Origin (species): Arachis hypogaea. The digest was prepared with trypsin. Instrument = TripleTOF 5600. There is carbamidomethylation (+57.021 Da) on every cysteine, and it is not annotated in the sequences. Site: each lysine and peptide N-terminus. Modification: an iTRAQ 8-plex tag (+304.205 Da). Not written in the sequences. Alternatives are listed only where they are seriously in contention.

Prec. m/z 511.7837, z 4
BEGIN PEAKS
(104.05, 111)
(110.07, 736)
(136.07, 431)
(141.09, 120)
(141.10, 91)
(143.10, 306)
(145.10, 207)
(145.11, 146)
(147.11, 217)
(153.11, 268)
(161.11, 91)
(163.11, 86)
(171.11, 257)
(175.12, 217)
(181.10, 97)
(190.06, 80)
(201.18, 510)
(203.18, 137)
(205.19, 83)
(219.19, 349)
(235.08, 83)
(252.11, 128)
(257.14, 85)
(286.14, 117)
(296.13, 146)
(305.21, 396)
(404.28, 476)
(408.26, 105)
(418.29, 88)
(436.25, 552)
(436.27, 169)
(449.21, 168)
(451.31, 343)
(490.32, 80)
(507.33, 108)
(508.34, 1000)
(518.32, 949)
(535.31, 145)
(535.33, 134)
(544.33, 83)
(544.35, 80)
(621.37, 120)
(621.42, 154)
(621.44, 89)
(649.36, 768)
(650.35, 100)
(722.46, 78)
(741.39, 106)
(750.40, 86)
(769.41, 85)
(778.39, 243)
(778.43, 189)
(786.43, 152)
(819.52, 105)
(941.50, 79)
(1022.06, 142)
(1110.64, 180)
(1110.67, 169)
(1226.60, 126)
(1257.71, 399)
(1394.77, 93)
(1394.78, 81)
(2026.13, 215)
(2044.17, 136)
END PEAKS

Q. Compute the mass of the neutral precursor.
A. From (m/z − 1.00728) × 4 we get 2043.106 Da.

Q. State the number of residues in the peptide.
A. 11 amino acid residues.

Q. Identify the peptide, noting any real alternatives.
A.
1. MVNHFVEEFKR (prob. 0.95)

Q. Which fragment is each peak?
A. y1 175.12, b1 436.25, b2 535.31, b3 649.36, b4 786.43, b4-17 769.41, a1 408.26, a2 507.33, a3 621.37, Imm-M 104.05, Imm-H 110.07